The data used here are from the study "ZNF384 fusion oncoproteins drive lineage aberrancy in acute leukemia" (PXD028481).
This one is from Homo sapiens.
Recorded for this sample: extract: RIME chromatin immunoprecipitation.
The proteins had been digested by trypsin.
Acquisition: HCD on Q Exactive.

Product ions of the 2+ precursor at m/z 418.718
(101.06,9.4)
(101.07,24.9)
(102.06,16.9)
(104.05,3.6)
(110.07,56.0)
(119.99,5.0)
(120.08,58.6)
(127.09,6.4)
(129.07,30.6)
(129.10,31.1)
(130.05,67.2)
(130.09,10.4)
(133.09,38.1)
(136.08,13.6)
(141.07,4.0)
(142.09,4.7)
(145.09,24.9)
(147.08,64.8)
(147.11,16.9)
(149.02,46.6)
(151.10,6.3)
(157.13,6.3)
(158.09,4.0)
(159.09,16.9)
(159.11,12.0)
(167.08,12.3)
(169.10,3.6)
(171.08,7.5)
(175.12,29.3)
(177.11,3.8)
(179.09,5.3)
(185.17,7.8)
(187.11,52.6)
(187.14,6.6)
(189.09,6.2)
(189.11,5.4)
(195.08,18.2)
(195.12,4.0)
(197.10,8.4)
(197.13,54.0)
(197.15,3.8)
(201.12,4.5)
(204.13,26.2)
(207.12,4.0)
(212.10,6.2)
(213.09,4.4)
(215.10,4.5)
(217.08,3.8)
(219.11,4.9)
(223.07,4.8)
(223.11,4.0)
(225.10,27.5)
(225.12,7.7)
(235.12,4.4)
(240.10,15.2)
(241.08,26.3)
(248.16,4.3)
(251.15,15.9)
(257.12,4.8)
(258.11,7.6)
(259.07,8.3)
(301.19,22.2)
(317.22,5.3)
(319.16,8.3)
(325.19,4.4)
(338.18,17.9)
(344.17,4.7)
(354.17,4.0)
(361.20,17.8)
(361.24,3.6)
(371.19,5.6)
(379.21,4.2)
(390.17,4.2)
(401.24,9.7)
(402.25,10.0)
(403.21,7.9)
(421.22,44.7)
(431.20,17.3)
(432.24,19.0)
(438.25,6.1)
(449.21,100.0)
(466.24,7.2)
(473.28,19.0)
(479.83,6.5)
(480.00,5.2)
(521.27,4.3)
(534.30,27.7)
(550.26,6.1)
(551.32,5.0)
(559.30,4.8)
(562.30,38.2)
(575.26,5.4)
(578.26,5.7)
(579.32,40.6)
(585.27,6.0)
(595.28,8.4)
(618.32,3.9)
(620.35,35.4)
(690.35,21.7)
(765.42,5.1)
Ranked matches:
1) EGALYQR, tentative, 40%
Identified fragments: {"101.07": "imm. Q", "102.06": "a1", "136.08": "imm. Y", "158.09": "y1-NH3", "175.12": "y1", "240.10": "b3-H2O", "258.11": "b3", "371.19": "b4", "449.21": "y3-NH3", "466.24": "y3", "562.30": "y4-NH3", "579.32": "y4", "690.35": "y6-NH3"}